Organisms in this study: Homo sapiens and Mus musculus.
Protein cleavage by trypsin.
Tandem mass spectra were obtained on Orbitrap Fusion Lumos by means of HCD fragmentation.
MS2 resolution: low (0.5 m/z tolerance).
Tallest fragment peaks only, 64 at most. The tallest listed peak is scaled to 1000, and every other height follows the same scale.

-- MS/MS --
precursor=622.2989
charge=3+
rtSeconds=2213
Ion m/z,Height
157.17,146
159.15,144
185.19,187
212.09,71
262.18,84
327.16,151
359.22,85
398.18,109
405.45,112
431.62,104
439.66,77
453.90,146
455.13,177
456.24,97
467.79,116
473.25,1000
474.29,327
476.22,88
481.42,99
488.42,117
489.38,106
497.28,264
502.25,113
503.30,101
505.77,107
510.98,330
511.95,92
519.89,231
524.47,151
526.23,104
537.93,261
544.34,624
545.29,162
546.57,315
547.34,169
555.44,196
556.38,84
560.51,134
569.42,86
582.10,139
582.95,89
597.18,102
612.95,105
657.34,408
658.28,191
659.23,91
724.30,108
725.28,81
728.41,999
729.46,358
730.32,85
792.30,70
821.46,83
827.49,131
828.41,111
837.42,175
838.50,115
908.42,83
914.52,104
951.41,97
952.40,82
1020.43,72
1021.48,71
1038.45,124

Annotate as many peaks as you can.
y(2) +DK at 262.18, y(4) +PN at 473.25, y(5) +A at 544.34, y(6) +I at 657.34, y(7) +A at 728.41, y(8) +V at 827.49, y(9) +S at 914.52, y(15)³⁺ at 546.57, b(5) at 724.30, b(6) +I at 837.42, b(7) +N at 951.41, b(7)²⁺ at 476.22, b(8) +S at 1038.45, b(8)²⁺ at 519.89, b(9)²⁺ +V at 569.42, y(3)-NH3 at 359.22, y(5)-H2O at 526.23, b(8)-H2O at 1020.43, b(8)-H2O²⁺ at 510.98, y(4) iso1 at 474.29, y(5) iso1 at 545.29, y(6) iso1 at 658.28, y(7) iso1 at 729.46, b(6) iso1 at 838.50

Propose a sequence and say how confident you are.
  C[Nethylmaleimide]HDKDINSVAIAPNDK [99%]

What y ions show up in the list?
y2, y4, y5, y6, y7, y8, y9 and y15.

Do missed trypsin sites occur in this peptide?
The count is 1, after K4.

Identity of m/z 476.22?
m/z 476.22 is identified as b(7)²⁺, representing the first 7 residues (CHDKDIN), charge 2+.

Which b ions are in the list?
b5, b6, b7, b8 and b9.